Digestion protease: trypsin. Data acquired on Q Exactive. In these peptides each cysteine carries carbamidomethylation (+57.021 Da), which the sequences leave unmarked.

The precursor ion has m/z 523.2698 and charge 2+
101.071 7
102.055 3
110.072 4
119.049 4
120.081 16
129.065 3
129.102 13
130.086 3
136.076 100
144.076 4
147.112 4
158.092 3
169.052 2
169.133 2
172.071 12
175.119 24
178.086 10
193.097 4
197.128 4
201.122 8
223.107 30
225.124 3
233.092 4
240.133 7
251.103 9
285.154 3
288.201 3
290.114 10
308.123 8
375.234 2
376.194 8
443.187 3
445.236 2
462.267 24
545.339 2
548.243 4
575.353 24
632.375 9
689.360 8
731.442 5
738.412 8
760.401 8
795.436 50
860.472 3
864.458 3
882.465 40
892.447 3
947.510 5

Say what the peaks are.
136.076: immonium Y; 795.436: y7; 882.465: y8; 223.107: a2; 175.119: y1; 462.267: y4; 575.353: y5; 290.114: b3-H2O; 251.103: b2; 308.123: b3; 738.412: y6; 201.122: internal LS; 233.092: b2-H2O; 158.092: y1-NH3; 288.201: y2; 864.458: y8-H2O; 375.234: y3; 445.236: y4-NH3

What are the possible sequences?
YSGYLSSLR, 99%

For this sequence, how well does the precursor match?
Theory gives m/z 523.2693; the error is then +1.0 ppm.

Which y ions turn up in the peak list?
y1, y2, y3, y4, y5, y6, y7 and y8.

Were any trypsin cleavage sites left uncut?
None.

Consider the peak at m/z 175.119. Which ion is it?
m/z 175.119: y1, the last residue (R), charge 1+.